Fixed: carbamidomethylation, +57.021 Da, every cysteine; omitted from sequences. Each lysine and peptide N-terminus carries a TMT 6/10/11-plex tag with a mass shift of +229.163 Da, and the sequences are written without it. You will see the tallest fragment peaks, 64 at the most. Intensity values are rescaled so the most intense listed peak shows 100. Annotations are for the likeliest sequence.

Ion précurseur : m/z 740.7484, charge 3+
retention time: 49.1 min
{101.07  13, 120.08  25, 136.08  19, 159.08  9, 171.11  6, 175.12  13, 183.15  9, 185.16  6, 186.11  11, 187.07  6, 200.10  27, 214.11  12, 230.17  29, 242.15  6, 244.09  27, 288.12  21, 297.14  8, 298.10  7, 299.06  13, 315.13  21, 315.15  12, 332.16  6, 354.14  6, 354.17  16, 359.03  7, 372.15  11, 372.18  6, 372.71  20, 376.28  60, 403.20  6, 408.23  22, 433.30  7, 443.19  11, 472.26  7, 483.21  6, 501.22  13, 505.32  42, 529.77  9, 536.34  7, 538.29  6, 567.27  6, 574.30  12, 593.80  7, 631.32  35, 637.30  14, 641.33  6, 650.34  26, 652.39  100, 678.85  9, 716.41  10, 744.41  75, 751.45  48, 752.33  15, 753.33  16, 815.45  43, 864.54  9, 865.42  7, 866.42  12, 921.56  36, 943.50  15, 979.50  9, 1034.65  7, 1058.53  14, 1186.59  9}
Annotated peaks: 652.39 [y3]; 744.41 [b6]; 376.28 [y1]; 751.45 [y4]; 815.45 [b7]; 505.32 [y2]; 921.56 [y6]; 631.32 [b5]; 230.17 [cleaved tag]; 200.10 [internal-AQ]; 244.09 [internal-QD]; 120.08 [imm(F)]; 315.13 [internal-AQD]; 943.50 [b8]; 1058.53 [b9]; 101.07 [imm(Q)]; 574.30 [b4]; 443.19 [internal-AQDQ]; 372.15 [internal-QDQ]; 716.41 [a6]; 159.08 [internal-TG]; 1186.59 [b10]; 864.54 [y5]; 1034.65 [y7]; 242.15 [internal-QL]; 171.11 [internal-GI]
Match: DTGAGIAQDQLGLVFEK (99%)
PTMs: only the fixed ones; Chemical formula: C93[13C]8H164N22[15N]2O31; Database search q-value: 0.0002

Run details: Sample source (organism): Oceanidesulfovibrio marinus. Experimental condition: run type: fraction series; strain: CS1; material: cells. Proteins were cut into peptides with trypsin. Mass spectrometer Q Exactive Plus, fragmentation HCD.